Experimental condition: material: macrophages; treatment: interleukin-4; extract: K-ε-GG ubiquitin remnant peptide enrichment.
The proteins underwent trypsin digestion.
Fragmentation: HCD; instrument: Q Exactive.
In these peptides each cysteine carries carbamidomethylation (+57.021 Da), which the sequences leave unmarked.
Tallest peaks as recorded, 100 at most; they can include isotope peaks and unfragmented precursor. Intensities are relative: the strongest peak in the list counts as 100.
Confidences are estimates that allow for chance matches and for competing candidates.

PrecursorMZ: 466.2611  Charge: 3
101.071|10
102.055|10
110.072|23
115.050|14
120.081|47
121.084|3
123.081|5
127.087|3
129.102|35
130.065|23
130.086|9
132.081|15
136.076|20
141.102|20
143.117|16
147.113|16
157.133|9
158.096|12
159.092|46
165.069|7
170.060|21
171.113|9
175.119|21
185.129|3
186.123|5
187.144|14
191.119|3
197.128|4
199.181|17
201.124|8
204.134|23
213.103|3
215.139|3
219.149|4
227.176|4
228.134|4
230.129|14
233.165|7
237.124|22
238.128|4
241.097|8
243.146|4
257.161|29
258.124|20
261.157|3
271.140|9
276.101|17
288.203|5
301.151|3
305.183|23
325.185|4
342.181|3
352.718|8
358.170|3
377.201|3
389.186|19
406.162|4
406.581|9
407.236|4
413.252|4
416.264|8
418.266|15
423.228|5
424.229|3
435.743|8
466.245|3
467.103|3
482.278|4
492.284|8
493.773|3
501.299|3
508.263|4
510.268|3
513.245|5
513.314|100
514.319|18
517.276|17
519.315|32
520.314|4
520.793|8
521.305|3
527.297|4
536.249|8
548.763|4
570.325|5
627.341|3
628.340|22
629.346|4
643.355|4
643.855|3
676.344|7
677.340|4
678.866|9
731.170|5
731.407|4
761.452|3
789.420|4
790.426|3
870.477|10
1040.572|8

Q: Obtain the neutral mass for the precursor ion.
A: 1395.761 Da, i.e. (m/z − 1.00728) × 3.

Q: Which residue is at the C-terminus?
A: Arginine (R).

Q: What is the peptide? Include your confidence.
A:
#1 WAVGIK[GG]DPQIR [0.99]

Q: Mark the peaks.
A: 513.314 [y4], 159.092 [immonium W], 257.161 [y4²⁺], 628.340 [y5], 175.119 [y1], 258.124 [b2], 514.319 [y4 M+1], 230.129 [a2], 870.477 [y6], 101.071 [immonium Q], 520.793 [y8²⁺], 492.284 [y7²⁺], 435.743 [y6²⁺], 416.264 [y3], 570.325 [y9²⁺], 288.203 [y2], 629.346 [y5 M+1], 228.134 [AVG internal], 413.252 [GIK[GG] internal], 527.297 [b5]

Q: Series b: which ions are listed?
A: b2 and b5.

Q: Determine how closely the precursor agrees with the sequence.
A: By calculation the m/z is 466.2614, which means an error of -0.6 ppm.

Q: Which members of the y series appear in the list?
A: y1, y2, y3, y4, y5, y6, y7, y8 and y9.